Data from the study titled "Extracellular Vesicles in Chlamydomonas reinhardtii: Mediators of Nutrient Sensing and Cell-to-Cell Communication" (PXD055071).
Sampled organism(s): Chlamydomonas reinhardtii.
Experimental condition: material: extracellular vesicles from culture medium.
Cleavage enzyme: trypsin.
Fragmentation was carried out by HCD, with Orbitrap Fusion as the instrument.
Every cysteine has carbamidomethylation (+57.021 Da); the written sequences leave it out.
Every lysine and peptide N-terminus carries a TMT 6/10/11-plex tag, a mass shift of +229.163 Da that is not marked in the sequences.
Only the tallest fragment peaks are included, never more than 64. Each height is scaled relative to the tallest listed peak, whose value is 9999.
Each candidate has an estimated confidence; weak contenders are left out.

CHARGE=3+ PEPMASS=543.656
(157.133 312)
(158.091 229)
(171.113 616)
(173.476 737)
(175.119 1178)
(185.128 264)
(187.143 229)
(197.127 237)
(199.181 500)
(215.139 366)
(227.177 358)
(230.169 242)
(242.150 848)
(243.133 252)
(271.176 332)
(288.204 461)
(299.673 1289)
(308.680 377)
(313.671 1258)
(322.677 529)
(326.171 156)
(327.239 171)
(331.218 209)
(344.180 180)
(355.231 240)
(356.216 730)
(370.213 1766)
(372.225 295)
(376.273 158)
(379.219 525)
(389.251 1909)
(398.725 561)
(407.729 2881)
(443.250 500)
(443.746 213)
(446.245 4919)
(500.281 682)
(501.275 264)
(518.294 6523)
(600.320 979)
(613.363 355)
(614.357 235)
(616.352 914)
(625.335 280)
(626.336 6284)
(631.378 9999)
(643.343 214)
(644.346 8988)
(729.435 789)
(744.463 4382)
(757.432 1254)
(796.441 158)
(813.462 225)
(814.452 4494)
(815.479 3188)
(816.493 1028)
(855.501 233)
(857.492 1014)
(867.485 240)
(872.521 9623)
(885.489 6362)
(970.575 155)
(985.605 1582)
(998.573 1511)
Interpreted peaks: 175.119: y1; 288.204: y2; 389.251: y3; 518.294: y4; 631.378: y5; 744.463: y6; 872.521: y8; 985.605: y9; 331.218: b1; 446.245: b2; 644.346: b4; 757.432: b5; 814.452: b6; 885.489: b7; 998.573: b8; 158.091: y1-NH3; 271.176: y2-NH3; 372.225: y3-NH3; 500.281: y4-H2O; 613.363: y5-H2O; 614.357: y5-NH3; 855.501: y8-NH3; 626.336: b4-H2O; 796.441: b6-H2O; 867.485: b7-H2O; 616.352: a4; 729.435: a5; 857.492: a7; 970.575: a8; 157.133: AL-CO internal; 171.113: LG internal; 185.128: AL internal; 187.143: TL-CO internal; 197.127: TL-H2O internal; 199.181: LL-CO internal; 215.139: TL internal; 227.177: LL internal; 242.150: LGA internal; 243.133: LE internal; 326.171: LET-H2O internal; 344.180: LET internal; 356.216: LLE internal; 230.169: tag ion
Candidate sequences:
1. TDPTLGALLETLR (prob. 0.99)
Molecular formula: C69[13C]4H126N17[15N]O23
Calculated monoisotopic mass: 1627.9348 Da
Share of listed intensity explained: 82%
Bond coverage: 11 of 12
Measured neutral mass: 1627.946 Da